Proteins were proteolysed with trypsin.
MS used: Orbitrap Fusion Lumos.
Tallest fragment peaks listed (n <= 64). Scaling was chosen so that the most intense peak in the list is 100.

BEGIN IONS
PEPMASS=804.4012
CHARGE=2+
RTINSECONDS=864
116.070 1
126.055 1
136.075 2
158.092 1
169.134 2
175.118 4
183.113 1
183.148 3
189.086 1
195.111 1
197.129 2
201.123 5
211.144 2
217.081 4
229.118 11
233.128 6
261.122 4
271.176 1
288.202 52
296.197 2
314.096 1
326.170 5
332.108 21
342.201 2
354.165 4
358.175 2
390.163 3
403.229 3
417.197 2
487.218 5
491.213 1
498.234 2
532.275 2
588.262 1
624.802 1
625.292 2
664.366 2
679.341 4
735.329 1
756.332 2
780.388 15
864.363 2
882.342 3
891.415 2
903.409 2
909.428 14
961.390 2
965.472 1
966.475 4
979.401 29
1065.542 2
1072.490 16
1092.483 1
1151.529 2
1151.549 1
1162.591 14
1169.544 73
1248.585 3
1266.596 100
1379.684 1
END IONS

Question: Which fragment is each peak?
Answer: 136.075 immonium Y | 158.092 y1-NH3 | 175.118 y1 | 183.148 int(LP-CO) | 195.111 int(PP) | 201.123 a2 | 211.144 int(LP) | 229.118 b2 | 233.128 int(PY-CO) | 261.122 int(PY) | 271.176 y2-NH3 | 288.202 y2 | 326.170 int(DLP) | 342.201 b3 | 358.175 int(PPY) | 390.163 int(PYE) | 403.229 y3 | 487.218 int(PPYE) | 491.213 int(PYET) | 532.275 y4 | 588.262 int(PPYET) | 624.802 y10-H2O++ | 625.292 y10-NH3++ | 679.341 y5 | 735.329 int(PPYETF) | 780.388 y6 | 891.415 y7-H2O | 909.428 y7 | 1072.490 y8 | 1151.529 y9-H2O | 1169.544 y9 | 1248.585 y10-H2O | 1266.596 y10 | 1379.684 y11

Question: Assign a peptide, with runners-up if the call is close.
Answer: LDLPPYETFEDLR
Confidence: almost certain
Other possibilities: none